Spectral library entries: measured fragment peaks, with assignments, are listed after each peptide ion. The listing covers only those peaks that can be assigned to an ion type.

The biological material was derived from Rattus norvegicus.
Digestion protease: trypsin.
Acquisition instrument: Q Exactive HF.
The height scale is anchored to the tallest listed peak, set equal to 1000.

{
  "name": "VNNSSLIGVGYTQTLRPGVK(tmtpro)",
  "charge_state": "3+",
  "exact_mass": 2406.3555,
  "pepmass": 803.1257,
  "mz_values": [197.092, 202.082, 214.119, 229.093, 298.114, 305.215, 311.135, 316.125, 328.161, 397.183, 398.167, 403.156, 415.194, 451.320, 484.215, 597.298, 598.282, 615.311, 704.463, 843.537, 860.564, 973.648, 1074.696, 1202.753, 1303.803, 1466.865, 1505.871, 1523.886, 1622.954, 1661.961, 1679.975, 1775.045, 1793.059, 1906.144, 1993.175, 2080.208, 2177.216, 2194.250],
  "intensity_values": [28, 38, 104, 61, 19, 16, 19, 26, 43, 13, 14, 13, 18, 41, 20, 21, 20, 16, 133, 23, 30, 27, 42, 20, 98, 68, 13, 433, 159, 49, 1000, 21, 441, 133, 109, 57, 22, 19],
  "assignment": ["b2-NH3", "int(NS)", "b2", "int(NN)", "int(NNS-H2O)", "tag ion", "b3-NH3", "int(NNS)", "b3", "b4-H2O", "b4-NH3", "int(NNSS)", "b4", "y1", "b5-H2O", "b6-H2O", "b6-NH3", "b6", "y4", "y5-NH3", "y5", "y6", "y7", "y8", "y9", "y10", "y11-H2O", "y11", "y12", "y13-H2O", "y13", "y14-H2O", "y14", "y15", "y16", "y17", "y18-NH3", "y18"]
}
Assignment confidence: 99%